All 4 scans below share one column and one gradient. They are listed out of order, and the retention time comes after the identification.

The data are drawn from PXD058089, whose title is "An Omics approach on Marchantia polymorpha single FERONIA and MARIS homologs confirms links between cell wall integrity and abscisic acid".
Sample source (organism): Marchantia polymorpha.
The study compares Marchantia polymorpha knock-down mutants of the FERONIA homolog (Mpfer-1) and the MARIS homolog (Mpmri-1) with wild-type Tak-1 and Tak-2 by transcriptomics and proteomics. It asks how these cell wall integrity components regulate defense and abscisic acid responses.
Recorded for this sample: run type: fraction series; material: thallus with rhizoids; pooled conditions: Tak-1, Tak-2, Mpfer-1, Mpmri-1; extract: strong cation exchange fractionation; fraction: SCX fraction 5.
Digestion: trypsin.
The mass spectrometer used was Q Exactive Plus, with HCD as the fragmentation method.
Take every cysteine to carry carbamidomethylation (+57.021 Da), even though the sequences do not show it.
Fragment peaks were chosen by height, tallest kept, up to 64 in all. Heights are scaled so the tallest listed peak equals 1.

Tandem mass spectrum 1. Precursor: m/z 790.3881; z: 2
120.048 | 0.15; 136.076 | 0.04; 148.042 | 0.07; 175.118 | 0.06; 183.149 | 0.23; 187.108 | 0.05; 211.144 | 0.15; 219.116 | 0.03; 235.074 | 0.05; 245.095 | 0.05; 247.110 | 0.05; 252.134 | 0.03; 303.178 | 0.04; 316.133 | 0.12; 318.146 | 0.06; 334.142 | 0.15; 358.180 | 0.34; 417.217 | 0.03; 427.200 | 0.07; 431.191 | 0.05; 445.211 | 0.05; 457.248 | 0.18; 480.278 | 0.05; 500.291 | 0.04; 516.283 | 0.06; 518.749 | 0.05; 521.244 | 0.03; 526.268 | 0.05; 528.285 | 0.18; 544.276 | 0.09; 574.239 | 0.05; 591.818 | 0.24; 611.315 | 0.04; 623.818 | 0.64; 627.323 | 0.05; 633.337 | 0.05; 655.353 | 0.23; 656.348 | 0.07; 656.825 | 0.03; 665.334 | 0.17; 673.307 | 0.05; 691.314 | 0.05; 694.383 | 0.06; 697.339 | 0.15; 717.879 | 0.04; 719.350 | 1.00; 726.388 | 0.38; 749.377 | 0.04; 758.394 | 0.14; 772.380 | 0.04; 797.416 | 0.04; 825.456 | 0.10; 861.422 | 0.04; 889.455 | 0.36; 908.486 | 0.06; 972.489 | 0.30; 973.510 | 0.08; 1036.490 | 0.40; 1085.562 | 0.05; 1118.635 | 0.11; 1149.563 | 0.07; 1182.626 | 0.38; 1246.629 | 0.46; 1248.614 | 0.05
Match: VSM[Oxidation]PIM[Dioxidation]VAPTAMQR
P(correct): 0.90
Peak assignments:
m/z 175.118: y1
m/z 303.178: y2
m/z 1036.490: y9
m/z 518.749: y9^2
m/z 1149.563: y10
m/z 1246.629: y11
m/z 623.818: y11^2
m/z 697.339: y12^2
m/z 187.108: b2
m/z 334.142: b3
m/z 431.191: b4
m/z 544.276: b5
m/z 665.334: y12-CH4SO^2
m/z 316.133: b3-H2O
m/z 480.278: b5-CH4SO
m/z 526.268: b5-H2O
m/z 516.283: a5
m/z 358.180: M[Oxidation]PI internal
m/z 445.211: SM[Oxidation]PI internal
RT: 47.1 min

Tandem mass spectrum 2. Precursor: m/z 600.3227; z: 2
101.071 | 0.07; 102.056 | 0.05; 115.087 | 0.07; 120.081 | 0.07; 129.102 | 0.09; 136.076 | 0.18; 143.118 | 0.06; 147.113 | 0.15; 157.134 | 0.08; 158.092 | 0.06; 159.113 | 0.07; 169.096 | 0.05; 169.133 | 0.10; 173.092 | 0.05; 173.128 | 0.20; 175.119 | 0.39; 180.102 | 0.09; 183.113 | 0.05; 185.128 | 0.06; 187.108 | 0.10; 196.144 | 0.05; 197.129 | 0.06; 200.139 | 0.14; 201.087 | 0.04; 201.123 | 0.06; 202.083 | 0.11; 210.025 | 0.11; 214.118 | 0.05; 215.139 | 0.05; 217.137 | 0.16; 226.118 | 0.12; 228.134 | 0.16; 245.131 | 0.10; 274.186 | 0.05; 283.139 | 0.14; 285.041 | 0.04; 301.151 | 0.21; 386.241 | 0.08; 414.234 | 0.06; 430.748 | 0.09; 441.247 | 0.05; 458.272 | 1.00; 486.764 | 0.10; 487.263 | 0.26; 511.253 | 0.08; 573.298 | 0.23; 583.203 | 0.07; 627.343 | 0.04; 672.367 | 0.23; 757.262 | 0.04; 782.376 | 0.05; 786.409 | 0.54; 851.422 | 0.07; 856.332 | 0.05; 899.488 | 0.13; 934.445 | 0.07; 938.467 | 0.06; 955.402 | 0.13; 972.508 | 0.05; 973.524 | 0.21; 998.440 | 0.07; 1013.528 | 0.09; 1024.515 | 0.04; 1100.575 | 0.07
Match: VSNLNVDPSVR
P(correct): 0.99
Peak assignments:
m/z 175.119: y1
m/z 274.186: y2
m/z 458.272: y4
m/z 573.298: y5
m/z 672.367: y6
m/z 786.409: y7
m/z 899.488: y8
m/z 1013.528: y9
m/z 1100.575: y10
m/z 187.108: b2
m/z 301.151: b3
m/z 414.234: b4
m/z 627.343: b6
m/z 158.092: y1-NH3
m/z 441.247: y4-NH3
m/z 169.096: b2-H2O
m/z 283.139: b3-H2O
m/z 511.253: b5-NH3
m/z 159.113: a2
m/z 386.241: a4
m/z 200.139: NL-CO internal
m/z 202.083: SN internal
m/z 214.118: NV internal
m/z 228.134: NL internal
RT: 47.1 min

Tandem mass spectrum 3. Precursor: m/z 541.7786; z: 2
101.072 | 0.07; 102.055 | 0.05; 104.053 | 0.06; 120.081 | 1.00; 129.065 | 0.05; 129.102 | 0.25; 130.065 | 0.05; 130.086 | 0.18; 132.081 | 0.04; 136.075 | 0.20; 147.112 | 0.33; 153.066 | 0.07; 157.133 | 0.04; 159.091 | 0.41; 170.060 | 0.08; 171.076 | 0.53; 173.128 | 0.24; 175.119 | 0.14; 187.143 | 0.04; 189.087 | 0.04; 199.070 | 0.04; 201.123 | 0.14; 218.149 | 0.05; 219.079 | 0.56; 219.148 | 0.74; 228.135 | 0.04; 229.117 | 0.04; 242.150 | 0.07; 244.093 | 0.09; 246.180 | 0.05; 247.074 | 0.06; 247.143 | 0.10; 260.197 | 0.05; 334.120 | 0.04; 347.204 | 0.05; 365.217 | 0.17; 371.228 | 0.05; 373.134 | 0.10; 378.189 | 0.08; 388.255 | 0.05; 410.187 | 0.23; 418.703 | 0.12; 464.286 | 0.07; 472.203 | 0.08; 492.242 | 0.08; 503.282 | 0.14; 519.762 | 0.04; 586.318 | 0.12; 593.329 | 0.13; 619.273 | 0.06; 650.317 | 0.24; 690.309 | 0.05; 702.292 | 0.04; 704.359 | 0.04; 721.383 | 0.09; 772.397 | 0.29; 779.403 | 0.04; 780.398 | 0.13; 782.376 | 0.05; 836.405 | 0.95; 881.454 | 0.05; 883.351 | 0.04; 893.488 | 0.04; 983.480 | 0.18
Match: VFN[Deamidated]QEVFAK
P(correct): 0.98
Peak assignments:
m/z 147.112: y1
m/z 218.149: y2
m/z 365.217: y3
m/z 464.286: y4
m/z 593.329: y5
m/z 721.383: y6
m/z 836.405: y7
m/z 418.703: y7^2
m/z 983.480: y8
m/z 492.242: y8^2
m/z 247.143: b2
m/z 619.273: b5
m/z 129.102: y1-H2O
m/z 130.086: y1-NH3
m/z 201.123: y2-NH3
m/z 347.204: y3-H2O
m/z 704.359: y6-NH3
m/z 219.148: a2
m/z 229.117: EV internal
m/z 244.093: N[Deamidated]Q internal
m/z 373.134: N[Deamidated]QE internal
m/z 472.203: N[Deamidated]QEV internal
m/z 101.072: Imm-Q
m/z 102.055: Imm-E
m/z 120.081: Imm-F
RT: 59.4 min

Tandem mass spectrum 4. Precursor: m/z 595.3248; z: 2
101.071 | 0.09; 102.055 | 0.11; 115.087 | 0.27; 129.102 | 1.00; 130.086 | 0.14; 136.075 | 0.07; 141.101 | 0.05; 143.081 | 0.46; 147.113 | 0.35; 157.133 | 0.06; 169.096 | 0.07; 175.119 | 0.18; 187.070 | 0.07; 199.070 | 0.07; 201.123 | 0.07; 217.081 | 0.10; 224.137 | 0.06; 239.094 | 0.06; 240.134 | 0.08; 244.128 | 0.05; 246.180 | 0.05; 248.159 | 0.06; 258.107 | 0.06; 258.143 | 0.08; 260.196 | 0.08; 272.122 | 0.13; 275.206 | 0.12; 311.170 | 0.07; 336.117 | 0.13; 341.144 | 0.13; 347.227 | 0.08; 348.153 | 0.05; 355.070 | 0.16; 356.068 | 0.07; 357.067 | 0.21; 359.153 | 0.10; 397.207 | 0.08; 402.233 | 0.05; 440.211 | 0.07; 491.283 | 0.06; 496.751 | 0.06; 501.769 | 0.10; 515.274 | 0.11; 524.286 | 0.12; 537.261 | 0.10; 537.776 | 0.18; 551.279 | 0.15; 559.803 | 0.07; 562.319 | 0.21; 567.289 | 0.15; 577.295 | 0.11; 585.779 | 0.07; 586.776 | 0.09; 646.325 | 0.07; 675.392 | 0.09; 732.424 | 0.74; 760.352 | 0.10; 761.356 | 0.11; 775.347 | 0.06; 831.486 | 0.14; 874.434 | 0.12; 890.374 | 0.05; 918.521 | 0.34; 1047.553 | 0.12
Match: AAESVGIASEKK
P(correct): 0.99
Peak assignments:
m/z 147.113: y1
m/z 275.206: y2
m/z 491.283: y4
m/z 562.319: y5
m/z 675.392: y6
m/z 732.424: y7
m/z 831.486: y8
m/z 918.521: y9
m/z 1047.553: y10
m/z 524.286: y10^2
m/z 559.803: y11^2
m/z 143.081: b2
m/z 272.122: b3
m/z 359.153: b4
m/z 129.102: y1-H2O
m/z 130.086: y1-NH3
m/z 515.274: y10-H2O^2
m/z 341.144: b4-H2O
m/z 440.211: b5-H2O
m/z 115.087: a2
m/z 244.128: a3
m/z 199.070: ES-H2O internal
m/z 217.081: ES internal
m/z 240.134: EK-H2O internal
m/z 258.143: EK internal
m/z 102.055: Imm-E
RT: 17.6 min